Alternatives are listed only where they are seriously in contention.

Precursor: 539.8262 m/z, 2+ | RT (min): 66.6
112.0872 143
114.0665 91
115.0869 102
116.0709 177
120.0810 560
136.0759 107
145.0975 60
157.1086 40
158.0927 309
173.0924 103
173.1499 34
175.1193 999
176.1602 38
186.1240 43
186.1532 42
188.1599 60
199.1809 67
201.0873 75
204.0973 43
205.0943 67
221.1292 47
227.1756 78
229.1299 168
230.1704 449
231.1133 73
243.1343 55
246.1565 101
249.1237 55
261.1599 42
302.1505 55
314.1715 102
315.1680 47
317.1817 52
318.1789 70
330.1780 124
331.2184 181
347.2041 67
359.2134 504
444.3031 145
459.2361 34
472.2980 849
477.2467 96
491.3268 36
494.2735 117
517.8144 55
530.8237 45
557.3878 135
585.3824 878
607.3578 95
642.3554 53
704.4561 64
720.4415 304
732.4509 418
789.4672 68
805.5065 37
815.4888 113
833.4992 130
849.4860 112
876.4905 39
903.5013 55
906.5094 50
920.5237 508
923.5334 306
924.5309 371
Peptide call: (+229.16)-ELIFTAR, 99%
PTMs: a TMT 6/10/11-plex tag on the N-terminus
Molecular formula: C47[13C]4H84N11[15N]O13
Precursor error: -0.6 ppm
Explained intensity: 72%
Protein: SD19268p (Dmel\CG8778, A1Z934)
Protein positions: 195-201
Precursor neutral mass: 1077.638 Da
Fragment annotation: imm(R-NH3) at 112.0872, imm(F) at 120.0810, int. TA-CO at 145.0975, y1-H2O at 157.1086, y1-NH3 at 158.0927, int. TA at 173.0924, y1 at 175.1193, int. LI-CO at 199.1809, int. FT-CO at 221.1292, int. LI at 227.1756, y2-NH3 at 229.1299, intact tag at 230.1704, int. FT-H2O at 231.1133, y2 at 246.1565, int. FT at 249.1237, int. IF at 261.1599, y3-NH3 at 330.1780, a1 at 331.2184, y3 at 347.2041, b1 at 359.2134, a2 at 444.3031, b2 at 472.2980, y4-NH3 at 477.2467, y4 at 494.2735, parent-H2O 2+ at 530.8237, a3 at 557.3878, b3 at 585.3824, y5 at 607.3578, a4 at 704.4561, y6 at 720.4415, b4 at 732.4509, a5 at 805.5065, b5-H2O at 815.4888, b5 at 833.4992

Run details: Taxonomy: Drosophila melanogaster. Protease: trypsin. Fragmented using HCD.